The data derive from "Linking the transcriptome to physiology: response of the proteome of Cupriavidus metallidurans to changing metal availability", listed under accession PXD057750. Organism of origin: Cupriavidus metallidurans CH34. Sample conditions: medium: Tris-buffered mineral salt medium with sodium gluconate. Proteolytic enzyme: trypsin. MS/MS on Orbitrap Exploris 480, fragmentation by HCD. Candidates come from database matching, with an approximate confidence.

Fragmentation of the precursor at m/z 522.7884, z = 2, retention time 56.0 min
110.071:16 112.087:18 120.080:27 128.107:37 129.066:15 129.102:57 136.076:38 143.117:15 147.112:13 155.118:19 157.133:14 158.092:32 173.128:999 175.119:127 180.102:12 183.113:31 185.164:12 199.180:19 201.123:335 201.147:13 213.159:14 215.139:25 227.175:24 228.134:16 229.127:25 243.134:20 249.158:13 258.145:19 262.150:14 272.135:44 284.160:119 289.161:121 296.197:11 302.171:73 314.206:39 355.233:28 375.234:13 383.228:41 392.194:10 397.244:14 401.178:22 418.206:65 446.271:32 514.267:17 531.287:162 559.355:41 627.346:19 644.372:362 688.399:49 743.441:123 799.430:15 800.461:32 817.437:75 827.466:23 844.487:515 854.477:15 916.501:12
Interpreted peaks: 175.119 = y1+, 817.437 = y7+, 688.399 = y6+, 559.355 = y5+, 446.271 = y4+, 158.092 = y1-NH3+, 112.087 = imm R-NH3, 228.134 = b3+, 799.430 = y7-H2O+, 129.066 = b2+, 262.150 = y2+, 375.234 = y3+, 916.501 = y8+
Candidates, best first:
* GAVEELALSR: 90%
Elemental formula: C44H77N13O16; Calculated monoisotopic mass: 1043.5611 Da; Share of listed intensity explained: 11%; Cleavages seen: 8 of 9; Precursor neutral mass: 1043.562 Da; Order not fixed by the main ion series: G1-A2
Probable co-eluting peptide: TVTVLIENR [z=2] - 201.123 = b2+, 289.161 = y2+, 302.171 = b3+, 418.206 = y3+, 531.287 = y4+, 644.372 = y5+, 743.441 = y6+, 844.487 = y7+